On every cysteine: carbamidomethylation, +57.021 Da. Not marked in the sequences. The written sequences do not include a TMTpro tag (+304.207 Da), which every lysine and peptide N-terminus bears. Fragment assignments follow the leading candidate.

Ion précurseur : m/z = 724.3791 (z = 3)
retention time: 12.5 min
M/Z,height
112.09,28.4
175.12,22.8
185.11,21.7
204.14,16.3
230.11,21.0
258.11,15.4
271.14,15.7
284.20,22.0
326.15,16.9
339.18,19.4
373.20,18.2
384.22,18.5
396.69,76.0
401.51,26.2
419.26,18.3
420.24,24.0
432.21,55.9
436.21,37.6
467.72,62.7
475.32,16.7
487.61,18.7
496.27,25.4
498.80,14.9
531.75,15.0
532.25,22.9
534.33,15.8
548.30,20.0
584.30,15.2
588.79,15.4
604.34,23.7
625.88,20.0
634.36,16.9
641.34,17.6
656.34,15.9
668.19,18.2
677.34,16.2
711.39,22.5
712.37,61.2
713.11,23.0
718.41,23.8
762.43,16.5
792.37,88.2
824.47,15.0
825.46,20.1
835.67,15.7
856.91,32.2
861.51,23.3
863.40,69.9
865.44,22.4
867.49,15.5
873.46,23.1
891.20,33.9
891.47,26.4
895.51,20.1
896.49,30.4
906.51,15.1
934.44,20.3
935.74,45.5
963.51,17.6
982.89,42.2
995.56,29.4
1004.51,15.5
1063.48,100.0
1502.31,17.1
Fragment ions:
* 175.12 = y_1
* 641.34 = y_6
* 712.37 = y_7
* 825.46 = y_8
* 896.49 = y_9
* 995.56 = y_10
* 419.26 = b_1
* 548.30 = b_2
* 677.34 = b_3
* 792.37 = b_4
* 863.40 = b_5
* 934.44 = b_6
* 1063.48 = b_7
* 326.15 = y_3-NH3
* 271.14 = internal AQA
* 284.20 = internal LVA
* 384.22 = internal ALAQ
* 112.09 = imm R-NH3
Putative IDs:
  NEEDAAELVALAQAVN[-17.0265]AR (0.65)
  NEEDAAELVALAQ[-17.0265]AVNAR (0.05)
  other (0.30)
Neutral mass: 2170.115 Da

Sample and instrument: The sample under study is from Homo sapiens. Sample details: run type: fraction series; material: spinal cord tissue; extract: high-pH reversed-phase peptide fraction; fraction: 60. Digestion: trypsin. Instrument and fragmentation method: Orbitrap Astral, HCD.